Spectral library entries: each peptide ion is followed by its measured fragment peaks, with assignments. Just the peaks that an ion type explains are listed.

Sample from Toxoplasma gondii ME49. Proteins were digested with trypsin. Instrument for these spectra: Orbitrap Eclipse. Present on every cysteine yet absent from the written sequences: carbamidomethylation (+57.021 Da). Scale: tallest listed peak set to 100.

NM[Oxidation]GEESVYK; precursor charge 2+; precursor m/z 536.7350
84.0807	7	Imm-K-NH3
87.0552	5	a1
102.0549	2	Imm-E
129.1021	13	y1-H2O
130.0861	10	y1-NH3
136.0757	11	Imm-Y
147.1129	23	y1
187.0715	3	internal-GE
198.0875	12	b2-CH4SO
245.0596	7	b2-NH3
255.1098	3	b3-CH4SO
262.0862	25	b2
292.1663	5	y2-H2O
310.1768	40	y2
403.1464	2	internal-GEES
409.2452	7	y3
447.7151	14	y8-CH4SO^2+
448.1508	2	b4
471.2013	3	y8-NH3^2+
479.7142	7	y8^2+
496.2814	14	y4
504.7373	10	parent-CH4SO^2+
607.3096	6	y5-H2O
625.3206	23	y5
736.3526	7	y6-H2O
754.3619	31	y6
793.3736	6	y7-H2O
811.3832	100	y7
894.4189	3	y8-CH4SO
958.4172	4	y8
ID confidence: secure

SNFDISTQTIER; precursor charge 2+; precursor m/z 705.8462
101.0708	3	Imm-Q
120.0804	16	Imm-F
175.1189	14	y1
185.0552	8	b2-NH3
201.1236	5	internal-IS
202.0820	36	b2
230.1136	11	internal-TQ
349.1537	8	b3
447.1550	9	b4-NH3
464.1786	16	b4
518.2977	8	y4
747.4034	26	y6
834.4338	100	y7
947.5153	36	y8
1062.5432	48	y9
1209.6129	23	y10
ID confidence: secure

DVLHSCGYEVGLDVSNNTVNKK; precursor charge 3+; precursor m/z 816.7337
110.0707	22	Imm-H
129.1021	16	y1-H2O
130.0862	7	y1-NH3
136.0753	21	Imm-Y
143.1178	9	internal-GL-CO
147.1129	11	y1
171.1122	8	internal-GL
187.1076	18	a2
215.1022	11	b2
243.1442	10	internal-NK
286.1396	18	internal-EVG
389.2506	18	y3
452.7531	10	y8^2+
465.2457	21	b4
488.3212	10	y4
502.2819	9	y9^2+
531.2242	14	b9^2+
552.2804	13	b5
559.7945	9	y10^2+
589.3657	12	y5
644.8535	10	y12^2+
703.4133	11	y6
712.3137	9	b6
769.3328	23	b7
886.4726	6	y8-H2O
887.4661	14	y8-NH3
904.4828	65	y8
932.3936	40	b8
986.5217	10	y9-NH3
992.4761	10	y18^2+
1003.5506	28	y9
1043.4408	8	b9-H2O
1061.0127	10	y19^2+
1061.4403	100	b9
1101.5593	11	y10-NH3
1118.5775	47	y10
1160.5162	22	b10
1217.5249	44	b11
1231.6506	11	y11
1288.6852	40	y12
1330.6134	7	b12
1445.6313	17	b13
ID confidence: secure